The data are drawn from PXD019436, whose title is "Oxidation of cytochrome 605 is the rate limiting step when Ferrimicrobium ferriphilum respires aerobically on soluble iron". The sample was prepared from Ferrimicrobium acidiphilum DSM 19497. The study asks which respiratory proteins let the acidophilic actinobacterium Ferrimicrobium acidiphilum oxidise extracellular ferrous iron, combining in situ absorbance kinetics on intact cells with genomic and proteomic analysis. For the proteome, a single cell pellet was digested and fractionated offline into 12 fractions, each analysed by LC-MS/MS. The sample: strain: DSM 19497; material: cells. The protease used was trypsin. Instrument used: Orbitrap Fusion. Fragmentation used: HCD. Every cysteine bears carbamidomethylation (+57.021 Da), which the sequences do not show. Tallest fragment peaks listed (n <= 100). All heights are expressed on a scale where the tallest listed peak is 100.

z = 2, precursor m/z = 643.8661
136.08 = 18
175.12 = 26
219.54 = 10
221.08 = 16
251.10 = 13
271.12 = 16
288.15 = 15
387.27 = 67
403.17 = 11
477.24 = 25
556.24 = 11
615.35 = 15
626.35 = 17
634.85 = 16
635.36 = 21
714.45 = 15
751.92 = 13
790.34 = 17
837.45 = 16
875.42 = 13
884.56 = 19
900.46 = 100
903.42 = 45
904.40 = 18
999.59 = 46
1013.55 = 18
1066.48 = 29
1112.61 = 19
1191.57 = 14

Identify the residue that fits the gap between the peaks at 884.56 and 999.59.
The gap is 115.03, which matches aspartate (D), residue mass 115.03.

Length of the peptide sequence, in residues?
11 residues.

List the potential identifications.
MRDAVIVDIVR
Estimated probability: 0.99

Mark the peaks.
- y1, 175.12
- b2-NH3, 271.12
- b2, 288.15
- y3, 387.27
- b3, 403.17
- prec-NH3^2, 635.36
- y6, 714.45
- y8, 884.56
- b8, 900.46
- y9, 999.59
- b9, 1013.55
- b10, 1112.61

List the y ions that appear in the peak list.
y1, y3, y6, y8 and y9.

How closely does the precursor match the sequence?
The theoretical m/z is 643.8661, which gives an error of 0.0 ppm.